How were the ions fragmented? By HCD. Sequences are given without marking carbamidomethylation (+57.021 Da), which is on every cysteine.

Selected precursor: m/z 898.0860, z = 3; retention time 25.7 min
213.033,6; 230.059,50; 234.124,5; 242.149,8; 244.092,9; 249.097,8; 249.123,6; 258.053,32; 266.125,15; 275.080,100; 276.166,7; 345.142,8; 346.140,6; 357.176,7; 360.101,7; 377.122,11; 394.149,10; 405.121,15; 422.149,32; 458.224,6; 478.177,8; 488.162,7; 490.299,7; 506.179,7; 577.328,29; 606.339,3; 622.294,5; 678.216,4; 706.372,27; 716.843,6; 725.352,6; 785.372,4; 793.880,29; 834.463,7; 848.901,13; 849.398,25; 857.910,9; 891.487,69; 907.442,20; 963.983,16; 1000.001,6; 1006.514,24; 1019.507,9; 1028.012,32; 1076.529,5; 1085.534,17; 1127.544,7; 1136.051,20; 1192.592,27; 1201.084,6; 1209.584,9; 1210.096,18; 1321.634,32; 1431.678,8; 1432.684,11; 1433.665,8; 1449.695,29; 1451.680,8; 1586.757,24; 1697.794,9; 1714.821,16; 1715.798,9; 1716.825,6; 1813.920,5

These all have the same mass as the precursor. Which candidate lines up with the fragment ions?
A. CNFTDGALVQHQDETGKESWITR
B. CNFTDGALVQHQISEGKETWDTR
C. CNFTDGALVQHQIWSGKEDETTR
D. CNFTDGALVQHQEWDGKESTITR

Best fit: D

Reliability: almost certain, 99%
Annotated peaks: 242.15 int GAL, 244.09 int DGA, 249.12 int FT, 258.05 b2-NH3, 266.13 int QH, 275.08 b2, 276.17 y2, 345.14 int TDGA, 357.18 int DGAL, 405.12 b3-NH3, 422.15 b3, 490.30 y4, 577.33 y5, 678.22 b6-NH3, 706.37 y6, 716.84 y12-NH3^2, 725.35 y12^2, 785.37 y13-NH3^2, 793.88 y13^2, 834.46 y7, 848.90 y14-H2O^2, 849.40 y14-NH3^2, 857.91 y14^2, 891.49 y8, 907.44 y15^2, 963.98 y16^2, 1006.51 y9, 1019.51 y18-NH3^2, 1028.01 y18^2, 1076.53 y19-H2O^2, 1085.53 y19^2, 1127.54 y20-NH3^2, 1136.05 y20^2, 1192.59 y10, 1209.58 y21^2, 1210.10 y21^2 13C, 1321.63 y11, 1431.68 y12-H2O, 1432.68 y12-H2O 13C, 1449.70 y12, 1586.76 y13, 1697.79 y14-NH3, 1714.82 y14